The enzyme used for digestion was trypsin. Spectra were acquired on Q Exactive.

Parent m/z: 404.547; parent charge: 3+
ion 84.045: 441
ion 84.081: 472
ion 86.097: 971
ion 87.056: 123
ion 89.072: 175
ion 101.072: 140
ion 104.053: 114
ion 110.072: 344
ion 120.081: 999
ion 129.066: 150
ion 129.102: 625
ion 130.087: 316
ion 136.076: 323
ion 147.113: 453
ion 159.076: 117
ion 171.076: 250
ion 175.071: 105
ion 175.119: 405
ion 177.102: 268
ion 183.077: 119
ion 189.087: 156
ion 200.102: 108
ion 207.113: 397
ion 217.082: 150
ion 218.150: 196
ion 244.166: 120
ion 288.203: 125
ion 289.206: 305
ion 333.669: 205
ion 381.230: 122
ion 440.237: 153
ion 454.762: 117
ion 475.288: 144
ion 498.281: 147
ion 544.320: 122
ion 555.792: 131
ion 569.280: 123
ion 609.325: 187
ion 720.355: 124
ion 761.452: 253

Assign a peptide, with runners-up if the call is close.
TDSFGTKSQLK
Reliability: very strong, 99%
Next best: n/a

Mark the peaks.
84.045 Q-NH3 immonium, 84.081 K-NH3 immonium, 86.097 L/I immonium, 101.072 Q immonium, 120.081 F immonium, 129.102 y1-H2O+, 130.087 y1-NH3+, 147.113 y1+, 189.087 a2+, 217.082 b2+, 381.230 y7++, 454.762 y8++, 475.288 y4+, 498.281 y9++, 555.792 y10++, 761.452 y7+

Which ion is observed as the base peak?
m/z 120.081, ion F immonium, the immonium ion of phenylalanine.